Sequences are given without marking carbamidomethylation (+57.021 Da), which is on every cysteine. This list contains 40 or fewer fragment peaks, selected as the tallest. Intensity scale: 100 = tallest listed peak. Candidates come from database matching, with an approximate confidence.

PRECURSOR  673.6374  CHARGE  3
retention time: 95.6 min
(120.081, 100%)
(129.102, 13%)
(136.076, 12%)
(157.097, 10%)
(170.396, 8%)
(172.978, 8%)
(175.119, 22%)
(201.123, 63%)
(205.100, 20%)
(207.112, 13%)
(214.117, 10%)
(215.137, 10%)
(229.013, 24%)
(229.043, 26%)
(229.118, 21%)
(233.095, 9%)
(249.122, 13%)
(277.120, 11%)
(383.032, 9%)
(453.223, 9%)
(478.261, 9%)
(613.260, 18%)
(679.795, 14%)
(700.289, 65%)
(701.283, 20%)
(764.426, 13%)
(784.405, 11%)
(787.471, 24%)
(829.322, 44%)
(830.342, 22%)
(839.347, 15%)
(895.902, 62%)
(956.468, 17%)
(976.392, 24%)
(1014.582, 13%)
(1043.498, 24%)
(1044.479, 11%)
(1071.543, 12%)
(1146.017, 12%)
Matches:
* DLLEREEASFESCFMR [high, 99%]
Modified residues: only the fixed ones | Chemical formula: C85H131N23O30S2 | Mass error: +1.5 ppm | Backbone bonds with an ion: 9 of 15 | Taxon: Homo sapiens | Measured neutral mass: 2017.890 Da | Order not shown by the fragments: D1-L2, E4-A8, F14-M15
Ion assignments:
(120.081, 100%) = F immonium
(129.102, 13%) = n/a
(136.076, 12%) = n/a
(157.097, 10%) = n/a
(170.396, 8%) = n/a
(172.978, 8%) = n/a
(175.119, 22%) = y1
(201.123, 63%) = a2
(205.100, 20%) = n/a
(207.112, 13%) = n/a
(214.117, 10%) = n/a
(215.137, 10%) = n/a
(229.013, 24%) = n/a
(229.043, 26%) = n/a
(229.118, 21%) = b2
(233.095, 9%) = n/a
(249.122, 13%) = internal-FE-CO
(277.120, 11%) = internal-FE
(383.032, 9%) = n/a
(453.223, 9%) = y3
(478.261, 9%) = n/a
(613.260, 18%) = y4
(679.795, 14%) = n/a
(700.289, 65%) = y5
(701.283, 20%) = n/a
(764.426, 13%) = n/a
(784.405, 11%) = n/a
(787.471, 24%) = n/a
(829.322, 44%) = y6
(830.342, 22%) = y13-H2O²⁺
(839.347, 15%) = y13²⁺
(895.902, 62%) = y14²⁺
(956.468, 17%) = b8
(976.392, 24%) = y7
(1014.582, 13%) = n/a
(1043.498, 24%) = b9
(1044.479, 11%) = n/a
(1071.543, 12%) = n/a
(1146.017, 12%) = n/a

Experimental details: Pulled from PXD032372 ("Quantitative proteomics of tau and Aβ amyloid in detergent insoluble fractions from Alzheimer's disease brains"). Sample: Homo sapiens. Sample conditions: material: frontal cortex; clinical group: Alzheimer's disease. For digestion, trypsin was used. Instrument and fragmentation method: Orbitrap Eclipse, HCD.